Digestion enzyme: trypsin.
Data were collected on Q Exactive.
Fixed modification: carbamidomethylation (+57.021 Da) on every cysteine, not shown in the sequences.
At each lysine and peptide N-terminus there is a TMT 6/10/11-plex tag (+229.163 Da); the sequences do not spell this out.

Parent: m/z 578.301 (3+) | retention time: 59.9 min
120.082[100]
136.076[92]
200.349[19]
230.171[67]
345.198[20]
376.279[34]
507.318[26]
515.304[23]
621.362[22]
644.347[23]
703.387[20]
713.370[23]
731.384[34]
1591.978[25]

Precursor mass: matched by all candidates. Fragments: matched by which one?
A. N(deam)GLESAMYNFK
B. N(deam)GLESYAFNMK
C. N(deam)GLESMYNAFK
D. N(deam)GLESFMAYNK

B fits best.

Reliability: secure, 99%
Peak identities: 376.279 y1, 507.318 y2, 621.362 y3, 345.198 b1, 515.304 b3, 644.347 b4, 731.384 b5, 713.370 b5-H2O, 703.387 a5, 120.082 F immonium, 136.076 Y immonium, 230.171 cleaved tag